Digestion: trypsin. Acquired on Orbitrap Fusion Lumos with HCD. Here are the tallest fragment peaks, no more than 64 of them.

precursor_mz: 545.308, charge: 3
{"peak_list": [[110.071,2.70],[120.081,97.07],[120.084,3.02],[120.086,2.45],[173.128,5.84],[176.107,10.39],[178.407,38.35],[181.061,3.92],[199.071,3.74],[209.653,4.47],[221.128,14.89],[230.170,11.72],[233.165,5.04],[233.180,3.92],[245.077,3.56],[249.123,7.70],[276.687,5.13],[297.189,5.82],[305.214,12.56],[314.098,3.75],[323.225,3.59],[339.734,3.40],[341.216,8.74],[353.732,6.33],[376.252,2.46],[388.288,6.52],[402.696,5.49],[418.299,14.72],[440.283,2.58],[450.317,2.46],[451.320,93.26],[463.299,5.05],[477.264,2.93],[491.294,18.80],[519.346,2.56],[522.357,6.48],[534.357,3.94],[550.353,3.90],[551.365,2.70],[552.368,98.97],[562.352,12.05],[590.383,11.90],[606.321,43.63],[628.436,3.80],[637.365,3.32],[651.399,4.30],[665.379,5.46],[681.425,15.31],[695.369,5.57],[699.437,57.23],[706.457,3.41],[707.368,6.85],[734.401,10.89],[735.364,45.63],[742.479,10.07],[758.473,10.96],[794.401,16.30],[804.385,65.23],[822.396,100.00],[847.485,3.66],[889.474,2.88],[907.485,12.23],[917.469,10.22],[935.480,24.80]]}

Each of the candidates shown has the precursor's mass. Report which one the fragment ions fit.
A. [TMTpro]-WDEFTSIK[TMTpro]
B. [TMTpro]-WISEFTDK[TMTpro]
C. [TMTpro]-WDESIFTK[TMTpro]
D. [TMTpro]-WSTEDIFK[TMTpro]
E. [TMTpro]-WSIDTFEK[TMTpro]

C fits best.

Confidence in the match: firm
Peaks accounted for: b4 at 822.396, y2 at 552.368, imm F at 120.081, y1 at 451.320, b4-H2O at 804.385, y3 at 699.437, b3 at 735.364, b2 at 606.321, b5 at 935.480, b1 at 491.294, a4 at 794.401, y3-H2O at 681.425, int. FT-CO at 221.128, intact tag at 305.214, a5 at 907.485, b5-H2O at 917.469, y3-H2O++ at 341.216, int. FT at 249.123, a3 at 707.368, y2++ at 276.687, a1 at 463.299, y2-H2O at 534.357, int. DE at 245.077